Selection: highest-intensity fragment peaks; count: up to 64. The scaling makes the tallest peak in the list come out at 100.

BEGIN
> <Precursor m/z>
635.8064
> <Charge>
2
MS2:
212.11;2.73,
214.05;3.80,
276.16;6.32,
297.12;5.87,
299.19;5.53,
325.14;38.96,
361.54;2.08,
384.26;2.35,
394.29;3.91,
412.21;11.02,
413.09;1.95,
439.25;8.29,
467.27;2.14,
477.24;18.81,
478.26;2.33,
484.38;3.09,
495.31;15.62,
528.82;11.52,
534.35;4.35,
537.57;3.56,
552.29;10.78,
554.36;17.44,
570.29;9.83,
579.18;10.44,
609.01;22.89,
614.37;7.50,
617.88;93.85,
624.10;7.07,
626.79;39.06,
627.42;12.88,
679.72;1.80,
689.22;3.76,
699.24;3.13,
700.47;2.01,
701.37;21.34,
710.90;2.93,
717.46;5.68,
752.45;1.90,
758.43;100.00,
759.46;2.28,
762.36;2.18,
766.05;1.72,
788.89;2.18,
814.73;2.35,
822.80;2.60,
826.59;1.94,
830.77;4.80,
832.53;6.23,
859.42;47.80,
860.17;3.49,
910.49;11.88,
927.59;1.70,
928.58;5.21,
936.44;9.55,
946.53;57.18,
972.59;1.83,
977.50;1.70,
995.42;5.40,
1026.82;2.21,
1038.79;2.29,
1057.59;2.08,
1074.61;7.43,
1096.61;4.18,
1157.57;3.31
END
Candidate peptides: unknown
Precursor neutral mass: 1269.598 Da

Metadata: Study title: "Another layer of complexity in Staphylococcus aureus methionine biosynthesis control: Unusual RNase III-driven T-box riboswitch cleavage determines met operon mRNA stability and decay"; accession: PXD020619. The sample was prepared from Staphylococcus aureus subsp. aureus str. Newman. Experimental condition: strain: Newman; material: cells; medium: chemically defined medium without methionine; treatment: methionine addition after methionine deprivation; dose: 10 mM methionine. Digestion protease: trypsin. Low-resolution MS/MS; allow 0.5 m/z on fragment masses.